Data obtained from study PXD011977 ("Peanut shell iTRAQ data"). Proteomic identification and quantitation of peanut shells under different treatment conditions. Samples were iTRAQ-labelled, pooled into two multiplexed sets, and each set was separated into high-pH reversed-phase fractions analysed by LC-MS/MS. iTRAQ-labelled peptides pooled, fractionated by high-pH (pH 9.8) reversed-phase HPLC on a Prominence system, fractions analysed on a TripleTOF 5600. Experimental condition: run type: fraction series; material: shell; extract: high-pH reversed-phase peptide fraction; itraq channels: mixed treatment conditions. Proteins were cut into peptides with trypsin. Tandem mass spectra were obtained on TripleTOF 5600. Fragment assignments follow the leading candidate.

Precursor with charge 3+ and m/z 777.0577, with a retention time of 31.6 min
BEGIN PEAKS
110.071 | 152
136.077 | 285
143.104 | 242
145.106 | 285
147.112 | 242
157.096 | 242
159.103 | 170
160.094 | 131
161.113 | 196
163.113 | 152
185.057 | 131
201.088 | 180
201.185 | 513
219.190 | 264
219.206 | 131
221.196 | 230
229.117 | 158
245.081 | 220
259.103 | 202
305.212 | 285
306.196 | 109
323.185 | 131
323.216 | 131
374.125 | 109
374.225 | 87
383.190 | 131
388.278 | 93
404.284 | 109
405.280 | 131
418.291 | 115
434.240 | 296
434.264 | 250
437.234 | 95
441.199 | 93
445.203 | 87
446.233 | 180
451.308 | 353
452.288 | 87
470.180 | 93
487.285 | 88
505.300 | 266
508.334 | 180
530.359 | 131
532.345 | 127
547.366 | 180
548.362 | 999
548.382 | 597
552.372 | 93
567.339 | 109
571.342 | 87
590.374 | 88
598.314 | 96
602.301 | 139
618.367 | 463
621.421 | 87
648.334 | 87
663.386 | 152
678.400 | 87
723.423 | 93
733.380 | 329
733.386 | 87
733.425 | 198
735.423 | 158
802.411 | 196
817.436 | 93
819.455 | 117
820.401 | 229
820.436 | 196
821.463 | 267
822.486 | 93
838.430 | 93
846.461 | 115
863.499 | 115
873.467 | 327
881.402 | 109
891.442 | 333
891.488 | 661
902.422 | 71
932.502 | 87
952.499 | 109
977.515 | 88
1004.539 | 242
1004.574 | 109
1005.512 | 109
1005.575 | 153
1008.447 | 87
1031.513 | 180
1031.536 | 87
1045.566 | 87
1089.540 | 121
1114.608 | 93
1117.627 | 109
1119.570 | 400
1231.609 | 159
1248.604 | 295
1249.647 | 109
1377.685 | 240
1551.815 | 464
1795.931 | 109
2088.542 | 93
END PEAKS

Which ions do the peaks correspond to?
305.212 [tag ion] | 434.264 [b1] | 451.308 [y1] | 487.285 [b2-H2O] | 505.300 [b2] | 530.359 [y2-H2O] | 548.362 [y2] | 590.374 [a3] | 618.367 [b3] | 663.386 [y3] | 733.386 [b4] | 802.411 [b5-H2O] | 820.436 [b5] | 821.463 [y5] | 873.467 [b6-H2O] | 891.488 [b6] | 952.499 [y6] | 1004.574 [b7] | 1119.570 [b8] | 1231.609 [b9-NH3] | 1248.604 [b9] | 1377.685 [b10]

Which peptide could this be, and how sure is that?
[+304.2054]-EALN[+0.9840]SALDEEMSADPK[+304.2054] [99%]

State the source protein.
Pyruvate dehydrogenase E1 component subunit beta (Ahy_B04g071998, A0A444ZM49), residues 31 to 46; the same sequence is also encoded elsewhere (other genes: 3).